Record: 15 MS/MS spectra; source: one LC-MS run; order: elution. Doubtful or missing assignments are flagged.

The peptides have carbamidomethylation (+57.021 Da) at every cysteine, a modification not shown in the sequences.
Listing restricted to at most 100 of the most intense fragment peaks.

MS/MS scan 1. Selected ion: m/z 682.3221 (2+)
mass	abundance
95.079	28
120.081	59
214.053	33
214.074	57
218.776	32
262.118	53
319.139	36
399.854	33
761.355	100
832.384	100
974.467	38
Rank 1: FNGAAAAGGEAGGSAR (90%)
Chemical formula: C55H86N20O21
Calculated monoisotopic mass: 1362.6276 Da
Neutral mass: 1362.630 Da
Order not shown by the fragments: F1-N2, G8-R16
Peaks accounted for: 120.081 -> immonium F; 262.118 -> b2; 319.139 -> b3; 761.355 -> y9; 832.384 -> y10; 974.467 -> y12

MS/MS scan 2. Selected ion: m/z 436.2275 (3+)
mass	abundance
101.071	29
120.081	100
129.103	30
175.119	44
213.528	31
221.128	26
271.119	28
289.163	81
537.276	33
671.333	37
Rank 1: MRPTQGVTFGGR (90%)
Chemical formula: C55H91N19O16S
Calculated monoisotopic mass: 1305.6612 Da
Neutral mass: 1305.661 Da
Order not shown by the fragments: M1-G6, T8-F9
Peaks accounted for: 101.071 -> immonium Q; 120.081 -> immonium F; 175.119 -> y1; 271.119 -> b2-NH3; 289.163 -> y3; 537.276 -> y5; 671.333 -> b6

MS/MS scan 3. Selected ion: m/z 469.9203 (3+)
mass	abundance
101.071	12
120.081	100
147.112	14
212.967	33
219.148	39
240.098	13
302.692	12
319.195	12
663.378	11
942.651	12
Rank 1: FVEQLQTATATAK (90%)
Chemical formula: C62H102N16O21
Calculated monoisotopic mass: 1406.7405 Da
Neutral mass: 1406.739 Da
Order not shown by the fragments: F1-Q6, T7-A10, T11-A12
Peaks accounted for: 101.071 -> immonium Q; 120.081 -> immonium F; 147.112 -> y1; 219.148 -> a2; 319.195 -> y3; 663.378 -> y7

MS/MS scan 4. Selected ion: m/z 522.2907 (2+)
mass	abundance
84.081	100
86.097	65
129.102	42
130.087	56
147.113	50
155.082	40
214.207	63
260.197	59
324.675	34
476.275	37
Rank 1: PGNLSVTDLK (90%)
Chemical formula: C45H78N12O16
Calculated monoisotopic mass: 1042.5659 Da
Neutral mass: 1042.567 Da
Order not shown by the fragments: P1-G2, N3-V6, T7-D8
Peaks accounted for: 84.081 -> immonium K-NH3; 86.097 -> immonium L/I; 129.102 -> y1-H2O; 130.087 -> y1-NH3; 147.113 -> y1; 155.082 -> b2; 260.197 -> y2; 476.275 -> y4

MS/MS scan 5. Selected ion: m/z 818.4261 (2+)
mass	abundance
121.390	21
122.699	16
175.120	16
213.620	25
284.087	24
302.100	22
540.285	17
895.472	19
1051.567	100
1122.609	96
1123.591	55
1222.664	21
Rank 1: EGDIVAGVVQQGPNPR (90%)
Chemical formula: C69H114N22O24
Calculated monoisotopic mass: 1634.8376 Da
Protein match: Transcription termination/antitermination protein NusA (nusA, A0A147EXU5)
Neutral mass: 1634.838 Da
Order not shown by the fragments: E1-D3, I4-V5, G7-V8, V9-Q11, G12-P15
Peaks accounted for: 175.120 -> y1; 284.087 -> b3-H2O; 302.100 -> b3; 540.285 -> y5; 895.472 -> y8; 1051.567 -> y10; 1122.609 -> y11

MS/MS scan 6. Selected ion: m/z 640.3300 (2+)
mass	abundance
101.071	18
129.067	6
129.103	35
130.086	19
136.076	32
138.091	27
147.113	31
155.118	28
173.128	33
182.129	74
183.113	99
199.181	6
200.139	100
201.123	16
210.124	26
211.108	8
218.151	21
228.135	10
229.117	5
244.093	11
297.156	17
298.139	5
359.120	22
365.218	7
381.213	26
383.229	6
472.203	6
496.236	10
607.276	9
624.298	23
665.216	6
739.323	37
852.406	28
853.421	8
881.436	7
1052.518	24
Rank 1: QVSLLDQDYAK (99%)
Chemical formula: C56H90N14O20
Calculated monoisotopic mass: 1278.6456 Da
Protein match: Elongation factor Ts (tsf, A0A4Y3QPW3)
Neutral mass: 1278.645 Da
Order not shown by the fragments: Q1-V2, S3-L4
Peaks accounted for: 101.071 -> a1; 129.103 -> y1-H2O; 130.086 -> y1-NH3; 136.076 -> immonium Y; 147.113 -> y1; 200.139 -> a2; 201.123 -> y2-NH3; 210.124 -> b2-H2O; 211.108 -> b2-NH3; 218.151 -> y2; 228.135 -> b2; 229.117 -> int. LD; 244.093 -> int. DQ; 297.156 -> b3-H2O; 298.139 -> b3-NH3; 359.120 -> int. DQD; 381.213 -> y3; 472.203 -> int. LDQD; 496.236 -> y4; 607.276 -> y5-NH3; 624.298 -> y5; 739.323 -> y6; 852.406 -> y7; 881.436 -> b8-H2O; 1052.518 -> y9

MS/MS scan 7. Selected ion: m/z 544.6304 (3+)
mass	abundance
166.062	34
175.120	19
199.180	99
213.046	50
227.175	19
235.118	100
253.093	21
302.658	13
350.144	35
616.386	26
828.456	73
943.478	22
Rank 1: LIEVPHDPDTNIIR (90%)
Chemical formula: C72H118N20O23
Calculated monoisotopic mass: 1630.8679 Da
Neutral mass: 1630.869 Da
Order not shown by the fragments: E3-H6, P8-D9, T10-I13
Peaks accounted for: 175.120 -> y1; 199.180 -> a2; 227.175 -> b2; 235.118 -> int. PH; 253.093 -> int. HD; 350.144 -> int. PHD; 616.386 -> y5; 828.456 -> y7; 943.478 -> y8

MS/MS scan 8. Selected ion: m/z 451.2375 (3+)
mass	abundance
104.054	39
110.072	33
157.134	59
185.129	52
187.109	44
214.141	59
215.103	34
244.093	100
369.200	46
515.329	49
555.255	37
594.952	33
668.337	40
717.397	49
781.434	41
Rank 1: IDVDQILADHGR (90%)
Chemical formula: C57H94N18O20
Calculated monoisotopic mass: 1350.6892 Da
Neutral mass: 1350.691 Da
Order not shown by the fragments: I1-Q5, A8-D9, H10-R12
Peaks accounted for: 110.072 -> immonium H; 369.200 -> y3; 555.255 -> y5; 668.337 -> y6; 781.434 -> y7

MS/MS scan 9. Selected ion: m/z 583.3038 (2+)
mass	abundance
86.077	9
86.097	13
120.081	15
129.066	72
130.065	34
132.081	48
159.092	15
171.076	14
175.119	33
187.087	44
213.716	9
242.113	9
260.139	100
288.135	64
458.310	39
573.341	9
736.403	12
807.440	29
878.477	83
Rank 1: TWAAYDAIVR (99%)
Chemical formula: C54H80N14O15
Calculated monoisotopic mass: 1164.5928 Da
Neutral mass: 1164.593 Da
Order not shown by the fragments: T1-W2, A7-V9
Peaks accounted for: 86.097 -> immonium L/I; 159.092 -> immonium W; 175.119 -> y1; 260.139 -> a2; 288.135 -> b2; 458.310 -> y4; 573.341 -> y5; 736.403 -> y6; 807.440 -> y7; 878.477 -> y8

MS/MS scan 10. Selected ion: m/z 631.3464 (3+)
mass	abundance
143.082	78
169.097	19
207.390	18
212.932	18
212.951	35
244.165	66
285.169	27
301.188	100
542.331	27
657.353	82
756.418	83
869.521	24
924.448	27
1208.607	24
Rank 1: AADDAGRPVAVLVDLQGPK (90%)
Chemical formula: C82H138N24O27
Calculated monoisotopic mass: 1891.0163 Da
Neutral mass: 1891.017 Da
Order not shown by the fragments: D3-A10, L15-Q16, P18-K19
Peaks accounted for: 143.082 -> b2; 244.165 -> y2; 285.169 -> int. AGR; 301.188 -> y3; 542.331 -> y5; 657.353 -> y6; 756.418 -> y7; 869.521 -> y8; 924.448 -> b10

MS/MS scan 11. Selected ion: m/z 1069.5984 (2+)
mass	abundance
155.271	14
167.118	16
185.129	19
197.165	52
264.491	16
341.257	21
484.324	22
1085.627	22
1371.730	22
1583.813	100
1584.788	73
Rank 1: KVILTPDNGDEPIVYPVLR (90%)
Chemical formula: C98H160N24O29
Calculated monoisotopic mass: 2137.1783 Da
Neutral mass: 2137.182 Da
Order not shown by the fragments: K1-I3, L4-T5, P6-D7, N8-D10, E11-Y15, P16-R19
Peaks accounted for: 341.257 -> b3; 484.324 -> y4; 1085.627 -> y9; 1371.730 -> y12; 1583.813 -> y14

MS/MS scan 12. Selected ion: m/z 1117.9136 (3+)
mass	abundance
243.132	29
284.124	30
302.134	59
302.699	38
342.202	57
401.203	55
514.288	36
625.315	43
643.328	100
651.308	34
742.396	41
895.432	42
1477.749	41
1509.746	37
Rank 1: ATEVLEVIPAGAEPLPATDGYYREELAHLAR (60%); or other (40%)
Neutral mass: 3350.719 Da
Peaks accounted for: 243.132 -> int. LE; 284.124 -> b3-H2O; 302.134 -> b3; 342.202 -> int. EVL; 401.203 -> b4; 514.288 -> b5; 625.315 -> b6-H2O; 643.328 -> b6; 742.396 -> b7; 1477.749 -> y12

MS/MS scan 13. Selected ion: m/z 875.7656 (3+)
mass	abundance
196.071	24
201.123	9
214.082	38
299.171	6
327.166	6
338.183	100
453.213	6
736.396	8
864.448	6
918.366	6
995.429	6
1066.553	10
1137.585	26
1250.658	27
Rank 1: GSSLSTSFNEDHILATTQAIVDYR (90%)
Chemical formula: C113H177N31O41
Calculated monoisotopic mass: 2624.2718 Da
Neutral mass: 2624.275 Da
Order not shown by the fragments: G1-I13, A19-V21, Y23-R24
Peaks accounted for: 201.123 -> int. SL; 214.082 -> b3-H2O; 327.166 -> b4-H2O; 338.183 -> y2; 453.213 -> y3; 736.396 -> y6; 864.448 -> y7; 1066.553 -> y9; 1137.585 -> y10; 1250.658 -> y11

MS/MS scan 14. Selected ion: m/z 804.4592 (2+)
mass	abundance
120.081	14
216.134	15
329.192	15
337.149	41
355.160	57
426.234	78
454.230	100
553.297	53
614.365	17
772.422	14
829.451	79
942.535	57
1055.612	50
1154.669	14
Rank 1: [-17.0265]-QVSGVVLLGSAATLGPR (99%)
Chemical formula: C71H122N20O22
Calculated monoisotopic mass: 1606.9043 Da
Neutral mass: 1606.904 Da
Order not shown by the fragments: Q1-G4, S10-A11, A12-L14, G15-R17
Peaks accounted for: 329.192 -> y3; 337.149 -> b4-H2O; 355.160 -> b4; 426.234 -> a5; 454.230 -> b5; 553.297 -> b6; 614.365 -> y6; 772.422 -> y8; 829.451 -> y9; 942.535 -> y10; 1055.612 -> y11; 1154.669 -> y12

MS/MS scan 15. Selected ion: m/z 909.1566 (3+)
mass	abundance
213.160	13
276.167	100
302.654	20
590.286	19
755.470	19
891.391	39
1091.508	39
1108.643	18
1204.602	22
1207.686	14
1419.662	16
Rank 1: VLSDKVIPGAGAVVGSALSIWDAAGDTR (90%)
Chemical formula: C120H197N33O39
Calculated monoisotopic mass: 2724.4446 Da
Neutral mass: 2724.448 Da
Order not shown by the fragments: V1-L2, S3-I7, P8-A12, G15-A17, S19-I20, W21-D22, A23-D26, T27-R28
Peaks accounted for: 213.160 -> b2; 276.167 -> y2; 590.286 -> y6; 755.470 -> b7; 891.391 -> y8; 1091.508 -> y10; 1108.643 -> b12; 1204.602 -> y11; 1207.686 -> b13; 1419.662 -> y14

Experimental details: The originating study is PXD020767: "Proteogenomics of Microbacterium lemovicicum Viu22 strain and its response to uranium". The analysed material came from Microbacterium sp. LEw-1055. Shotgun proteomics of the bacterium Microbacterium lemovicicum Viu22 exposed to 10 µM uranyl nitrate versus an untreated control, sampled at 30 min, 4 h and 24 h. Proteins were identified against a database derived from the strain's complete genome. Recorded for this sample: strain: Viu22. Enzyme: trypsin. The instrument was Q Exactive HF.